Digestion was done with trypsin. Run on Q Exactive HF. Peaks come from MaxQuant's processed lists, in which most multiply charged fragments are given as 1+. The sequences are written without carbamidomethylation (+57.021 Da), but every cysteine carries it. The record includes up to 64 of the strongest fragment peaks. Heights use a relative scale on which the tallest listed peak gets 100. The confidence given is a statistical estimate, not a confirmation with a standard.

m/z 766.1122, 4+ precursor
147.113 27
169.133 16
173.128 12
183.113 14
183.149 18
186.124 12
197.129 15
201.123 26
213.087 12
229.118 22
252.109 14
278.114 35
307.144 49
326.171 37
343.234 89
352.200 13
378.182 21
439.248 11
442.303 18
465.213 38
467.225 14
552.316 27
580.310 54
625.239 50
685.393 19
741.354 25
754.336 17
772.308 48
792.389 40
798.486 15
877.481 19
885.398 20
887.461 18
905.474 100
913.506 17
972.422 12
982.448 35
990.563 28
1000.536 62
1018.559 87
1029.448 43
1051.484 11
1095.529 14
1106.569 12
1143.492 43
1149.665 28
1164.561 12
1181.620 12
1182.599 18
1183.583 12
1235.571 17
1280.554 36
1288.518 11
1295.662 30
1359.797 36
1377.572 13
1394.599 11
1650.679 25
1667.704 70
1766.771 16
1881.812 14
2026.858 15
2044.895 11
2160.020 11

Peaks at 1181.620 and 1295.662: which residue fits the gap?
A residue mass of 114.043, that of asparagine (N), matches the observed gap of 114.042.

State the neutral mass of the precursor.
The expression (m/z − 1.00728) × 4 evaluates to 3060.420 Da.

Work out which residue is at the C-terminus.
K, lysine.

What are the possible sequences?
LDTLHPDLIYNVSWNHNGSLFCSACK
Confidence: confident
Alternative assignments: -

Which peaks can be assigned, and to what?
147.113 -> y1 | 201.123 -> a2 | 213.087 -> int. PD | 229.118 -> b2 | 252.109 -> int. NH | 278.114 -> int. YN | 307.144 -> y2 | 326.171 -> int. PDL | 352.200 -> int. TLH | 378.182 -> y3 | 465.213 -> y4 | 467.225 -> int. DTLH | 552.316 -> a5 | 580.310 -> b5 | 625.239 -> y5 | 772.308 -> y6 | 792.389 -> b7 | 877.481 -> a8 | 885.398 -> y7 | 887.461 -> b8-H2O | 905.474 -> b8 | 972.422 -> y8 | 990.563 -> a9 | 1000.536 -> b9-H2O | 1018.559 -> b9 | 1029.448 -> y9 | 1143.492 -> y10 | 1181.620 -> b10 | 1280.554 -> y11 | 1295.662 -> b11 | 1377.572 -> y12-NH3 | 1394.599 -> y12 | 1650.679 -> y14-NH3 | 1667.704 -> y14 | 1766.771 -> y15 | 2026.858 -> y17-NH3 | 2160.020 -> b19-NH3